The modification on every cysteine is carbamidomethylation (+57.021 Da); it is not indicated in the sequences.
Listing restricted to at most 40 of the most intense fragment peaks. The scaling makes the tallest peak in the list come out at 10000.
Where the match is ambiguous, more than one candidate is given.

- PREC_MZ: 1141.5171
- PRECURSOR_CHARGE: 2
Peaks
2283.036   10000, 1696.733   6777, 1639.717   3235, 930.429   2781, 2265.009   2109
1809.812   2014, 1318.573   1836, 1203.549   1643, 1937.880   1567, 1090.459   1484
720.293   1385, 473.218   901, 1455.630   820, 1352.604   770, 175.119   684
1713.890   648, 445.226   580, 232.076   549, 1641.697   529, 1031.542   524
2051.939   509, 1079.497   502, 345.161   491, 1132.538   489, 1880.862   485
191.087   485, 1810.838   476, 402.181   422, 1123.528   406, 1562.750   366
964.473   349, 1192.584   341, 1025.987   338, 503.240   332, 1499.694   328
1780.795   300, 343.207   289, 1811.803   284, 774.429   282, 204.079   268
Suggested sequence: CALGALGPSHDLCPIGCCPAR
Match confidence: very high, 99%
Elemental formula: C93H152N30O29S4
Theoretical neutral mass: 2281.0224 Da
Share of listed intensity explained: 64%
Bond coverage: 15 of 20
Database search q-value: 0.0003
Protein's organism: Streptomyces rimosus
Neutral mass: 2281.020 Da
Stretches of unproven order: C1-A2, P8-S9, P14-I15, G16-C17, P19-A20
Fragment annotation: 175.12 = y1 | 343.21 = y3 | 503.24 = y4 | 720.29 = y6 | 930.43 = y8 | 1090.46 = y9 | 1203.55 = y10 | 1318.57 = y11 | 1455.63 = y12 | 1639.72 = y14 | 1696.73 = y15 | 1809.81 = y16 | 1880.86 = y17 | 1937.88 = y18 | 1025.99 = y19++ | 232.08 = b2 | 345.16 = b3 | 402.18 = b4 | 473.22 = b5 | 964.47 = b10 | 1079.50 = b11 | 1192.58 = b12 | 1352.60 = b13 | 1562.75 = b15 | 204.08 = a2 | 445.23 = a5

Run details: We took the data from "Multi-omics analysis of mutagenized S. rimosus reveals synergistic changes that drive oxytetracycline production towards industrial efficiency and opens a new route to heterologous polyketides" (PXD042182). The sample was prepared from Streptomyces rimosus subsp. rimosus. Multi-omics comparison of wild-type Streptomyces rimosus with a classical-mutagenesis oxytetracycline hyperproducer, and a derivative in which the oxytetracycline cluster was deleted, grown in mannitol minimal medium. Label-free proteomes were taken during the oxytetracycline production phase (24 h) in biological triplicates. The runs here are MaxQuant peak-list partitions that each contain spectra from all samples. Experimental condition: material: cells. Cleaved with trypsin. Note that the instrument was Q Exactive HF. Peaks come from MaxQuant's processed lists, in which most multiply charged fragments are given as 1+.